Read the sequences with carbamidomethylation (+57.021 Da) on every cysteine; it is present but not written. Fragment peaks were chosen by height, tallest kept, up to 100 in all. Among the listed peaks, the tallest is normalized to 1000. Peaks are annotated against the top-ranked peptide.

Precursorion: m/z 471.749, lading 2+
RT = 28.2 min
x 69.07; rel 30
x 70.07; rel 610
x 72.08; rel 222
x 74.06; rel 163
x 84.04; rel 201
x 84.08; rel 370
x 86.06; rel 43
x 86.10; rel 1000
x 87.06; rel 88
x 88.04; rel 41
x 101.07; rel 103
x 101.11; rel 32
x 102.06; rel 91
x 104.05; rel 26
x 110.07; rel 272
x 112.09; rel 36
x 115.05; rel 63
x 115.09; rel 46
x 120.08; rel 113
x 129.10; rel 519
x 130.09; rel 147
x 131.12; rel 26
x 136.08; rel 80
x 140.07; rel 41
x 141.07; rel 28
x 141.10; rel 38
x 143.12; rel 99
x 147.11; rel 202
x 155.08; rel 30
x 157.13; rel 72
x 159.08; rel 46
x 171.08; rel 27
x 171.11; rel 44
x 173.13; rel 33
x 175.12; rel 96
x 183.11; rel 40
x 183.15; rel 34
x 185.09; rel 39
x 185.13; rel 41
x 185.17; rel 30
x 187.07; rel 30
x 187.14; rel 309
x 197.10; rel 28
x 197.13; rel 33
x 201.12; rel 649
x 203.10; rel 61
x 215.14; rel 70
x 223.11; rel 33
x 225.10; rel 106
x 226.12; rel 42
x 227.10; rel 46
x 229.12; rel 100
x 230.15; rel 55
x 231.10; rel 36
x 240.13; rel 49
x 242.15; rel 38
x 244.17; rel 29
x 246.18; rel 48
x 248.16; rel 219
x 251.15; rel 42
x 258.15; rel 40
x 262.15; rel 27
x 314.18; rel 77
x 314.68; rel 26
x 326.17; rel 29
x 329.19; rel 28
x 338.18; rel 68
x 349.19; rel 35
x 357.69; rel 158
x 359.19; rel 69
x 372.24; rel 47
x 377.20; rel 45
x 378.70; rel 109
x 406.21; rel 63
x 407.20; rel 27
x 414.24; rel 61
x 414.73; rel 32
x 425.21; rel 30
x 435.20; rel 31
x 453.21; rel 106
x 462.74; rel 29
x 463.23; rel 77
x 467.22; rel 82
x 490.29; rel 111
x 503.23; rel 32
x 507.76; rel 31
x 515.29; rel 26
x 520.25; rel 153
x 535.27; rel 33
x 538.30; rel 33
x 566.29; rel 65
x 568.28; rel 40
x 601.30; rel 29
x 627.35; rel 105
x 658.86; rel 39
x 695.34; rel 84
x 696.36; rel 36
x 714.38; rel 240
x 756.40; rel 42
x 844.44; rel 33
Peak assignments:
147.11 → y1
248.16 → y2
377.20 → y3
490.29 → y4
627.35 → y5
314.18 → y5^2
714.38 → y6
357.69 → y6^2
414.24 → y7^2
229.12 → b2
453.21 → b4
566.29 → b5
695.34 → b6
129.10 → y1-H2O
130.09 → y1-NH3
230.15 → y2-H2O
359.19 → y3-H2O
696.36 → y6-H2O
435.20 → b4-H2O
88.04 → a1
201.12 → a2
425.21 → a4
538.30 → a5
462.74 → prec-H2O^2
197.10 → int(SH-CO)
203.10 → int(ET-CO)
225.10 → int(SH)
231.10 → int(ET)
251.15 → int(HI)
338.18 → int(LSH)
467.22 → int(SHIE)
74.06 → imm T
84.04 → imm E-H2O
84.08 → imm K-NH3
86.10 → imm L/I
101.11 → imm K
102.06 → imm E
110.07 → imm H
Peptide call: DLSHIETK (secure)
Bond coverage: 7 of 7
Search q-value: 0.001
Taxon: Homo sapiens
Measured neutral mass: 941.483 Da
Termini: one end was not made by the enzyme

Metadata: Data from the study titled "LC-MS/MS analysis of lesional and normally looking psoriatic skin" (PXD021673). Taxon: Homo sapiens. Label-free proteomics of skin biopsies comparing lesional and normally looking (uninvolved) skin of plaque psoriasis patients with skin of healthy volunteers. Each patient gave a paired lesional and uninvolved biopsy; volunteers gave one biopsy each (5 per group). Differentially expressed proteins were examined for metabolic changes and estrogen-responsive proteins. The peptides come from proteins digested with trypsin. Fragmentation: HCD; instrument: Q Exactive.